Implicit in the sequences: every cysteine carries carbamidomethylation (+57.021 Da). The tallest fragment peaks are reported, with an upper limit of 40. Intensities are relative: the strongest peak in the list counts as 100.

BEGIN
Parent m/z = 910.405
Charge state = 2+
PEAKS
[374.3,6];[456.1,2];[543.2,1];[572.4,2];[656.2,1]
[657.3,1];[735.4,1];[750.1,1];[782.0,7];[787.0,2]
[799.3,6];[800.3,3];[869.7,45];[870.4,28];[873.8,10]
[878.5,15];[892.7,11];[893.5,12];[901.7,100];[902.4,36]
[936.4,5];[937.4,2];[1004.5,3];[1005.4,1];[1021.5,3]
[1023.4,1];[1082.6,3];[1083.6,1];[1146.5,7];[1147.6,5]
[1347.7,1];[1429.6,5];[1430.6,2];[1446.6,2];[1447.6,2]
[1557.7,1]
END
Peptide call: QESQSNPLHYM(ox)DQAR
How sure: 0.90
Other candidates: -
Chemical formula: C74H114N24O28S
Calculated monoisotopic mass: 1818.7955 Da
Intensity explained: 58%
Cleavages seen: 5 of 14
Measured neutral mass: 1818.795 Da
Fragment assignments: y3 at 374.3; y6 at 799.3; y7 at 936.4; y9 at 1146.5; y13 2+ at 782.0; b9 at 1021.5; b12 at 1446.6; b6-NH3 at 657.3; b9-NH3 at 1004.5; b12-NH3 at 1429.6; b13-NH3 at 1557.7; parent-H2O 2+ at 901.7; parent-NH3 2+ at 902.4; y6 iso1 at 800.3; y7 iso1 at 937.4; b9-NH3 iso1 at 1005.4; y9 iso1 at 1147.6; b12-NH3 iso1 at 1430.6

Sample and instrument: Sample organism: Arabidopsis thaliana. Proteins were digested with trypsin. Spectra were acquired on LTQ Orbitrap Velos. Fragment masses are of low resolution, good to about 0.5 m/z.